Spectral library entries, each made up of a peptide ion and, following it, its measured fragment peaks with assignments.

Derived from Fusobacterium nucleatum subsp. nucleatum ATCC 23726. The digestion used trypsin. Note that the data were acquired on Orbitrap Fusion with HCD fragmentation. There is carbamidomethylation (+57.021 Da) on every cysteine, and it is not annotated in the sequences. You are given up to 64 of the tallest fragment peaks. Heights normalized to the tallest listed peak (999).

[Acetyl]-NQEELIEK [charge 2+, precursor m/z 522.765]
102.055	21	immonium E
129.066	50	a1
129.102	229	y1-H2O
130.086	91	y1-NH3
136.076	159	?
139.050	18	?
147.113	295	y1
156.076	37	?
157.061	24	b1
157.133	21	?
173.456	38	?
174.087	44	?
185.165	171	?
208.071	54	?
209.056	23	?
213.160	254	?
215.139	20	?
223.071	17	?
226.082	41	?
240.135	30	?
241.083	21	?
243.134	36	?
250.082	26	?
258.145	130	y2-H2O
259.093	28	?
267.110	32	b2-H2O
268.094	37	b2-NH3
276.156	153	y2
292.166	117	?
293.159	36	?
296.088	28	?
310.177	999	?
331.202	24	?
338.100	31	?
341.218	23	?
352.116	16	?
370.128	21	?
372.178	49	internal EEL
376.221	31	?
389.240	102	y3
397.142	16	?
409.246	84	?
430.274	15	?
435.733	20	y7-H2O(2+)
462.271	35	?
465.789	16	?
467.142	27	?
475.730	18	?
483.213	22	?
484.736	18	?
485.247	22	?
502.323	73	y4
505.258	26	?
505.747	16	?
526.185	17	?
543.206	17	b4
580.233	19	?
613.354	42	y5-H2O
631.366	103	y5
724.384	16	?
742.401	34	y6-H2O
743.394	20	?
760.408	118	y6
871.437	22	y7-NH3
P(correct): 0.90

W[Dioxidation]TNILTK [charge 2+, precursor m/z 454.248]
118.065	100	?
120.044	82	?
120.081	104	?
129.066	45	?
129.102	420	y1-H2O
130.086	245	y1-NH3
136.076	827	?
143.118	59	?
146.060	169	?
147.113	473	y1
148.039	35	?
163.086	78	?
173.441	159	?
174.055	999	?
175.119	43	?
177.102	37	?
185.164	40	?
187.144	36	?
191.081	58	a1
199.181	47	?
200.140	173	?
202.050	554	?
212.139	37	?
215.139	91	?
216.098	228	?
228.134	174	?
229.098	138	?
230.150	165	y2-H2O
248.161	739	y2
254.078	40	?
257.092	302	?
271.104	90	?
275.103	99	?
277.663	37	?
285.088	150	?
292.131	43	a2
303.098	79	?
320.124	67	b2
322.142	45	?
329.183	257	internal TNI
339.166	113	?
341.218	68	internal NIL
343.234	77	y3-H2O
354.111	35	?
361.245	488	y3
367.162	78	?
371.139	56	?
384.186	76	?
399.130	135	?
400.127	49	?
417.142	47	b3-NH3
442.264	59	internal TNIL
467.194	46	?
474.328	126	y4
501.241	40	?
502.235	39	?
530.221	43	b4-NH3
571.345	63	y5-NH3
588.371	209	y5
614.322	50	?
672.391	41	y6-NH3
689.415	285	y6
709.384	48	?
727.394	79	?
P(correct): 0.90